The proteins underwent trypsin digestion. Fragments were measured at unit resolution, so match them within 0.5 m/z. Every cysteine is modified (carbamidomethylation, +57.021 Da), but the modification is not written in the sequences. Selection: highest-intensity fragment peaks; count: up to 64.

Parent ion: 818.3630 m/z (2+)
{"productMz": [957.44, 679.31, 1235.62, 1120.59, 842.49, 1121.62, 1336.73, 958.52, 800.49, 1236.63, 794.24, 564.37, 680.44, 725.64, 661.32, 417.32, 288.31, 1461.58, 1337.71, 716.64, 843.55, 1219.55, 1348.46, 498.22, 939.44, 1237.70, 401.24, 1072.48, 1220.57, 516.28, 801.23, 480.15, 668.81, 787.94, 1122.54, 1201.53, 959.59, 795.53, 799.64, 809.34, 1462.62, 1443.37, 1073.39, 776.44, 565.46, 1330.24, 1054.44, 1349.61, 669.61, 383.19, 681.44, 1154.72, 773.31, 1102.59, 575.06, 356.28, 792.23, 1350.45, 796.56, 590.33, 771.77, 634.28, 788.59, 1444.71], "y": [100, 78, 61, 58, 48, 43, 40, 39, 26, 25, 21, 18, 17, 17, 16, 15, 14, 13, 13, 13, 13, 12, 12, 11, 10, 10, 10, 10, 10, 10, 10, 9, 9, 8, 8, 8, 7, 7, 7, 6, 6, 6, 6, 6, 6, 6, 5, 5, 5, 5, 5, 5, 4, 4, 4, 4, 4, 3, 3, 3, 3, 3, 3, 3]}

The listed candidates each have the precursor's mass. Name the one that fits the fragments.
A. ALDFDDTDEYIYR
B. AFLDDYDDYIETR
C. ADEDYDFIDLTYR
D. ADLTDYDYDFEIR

D, ADLTDYDYDFEIR.

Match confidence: secure, 99%
Matched peaks:
  288.31 y2 +IR
  417.32 y3 +E
  564.37 y4 +F
  842.49 y6 +YD
  957.44 y7 +D
  1120.59 y8 +Y
  1235.62 y9 +D
  1336.73 y10 +T
  668.81 y10^2
  725.64 y11^2 +L
  401.24 b4
  516.28 b5 +D
  794.24 b7 +YD
  1072.48 b9 +YD
  1219.55 b10 +F
  1348.46 b11 +E
  1461.58 b12 +I
  1102.59 y8-H2O
  383.19 b4-H2O
  498.22 b5-H2O
  661.32 b6-H2O
  776.44 b7-H2O
  1054.44 b9-H2O
  1201.53 b10-H2O
  679.31 b6 or y5
  939.44 b8-H2O or y7-H2O
  809.34 p-H2O^2
  565.46 y4+i
  843.55 y6+i
  958.52 y7+i
  1073.39 b9+i
  1121.62 y8+i
  1220.57 b10+i
  1236.63 y9+i
  1337.71 y10+i
  1349.61 b11+i
  1462.62 b12+i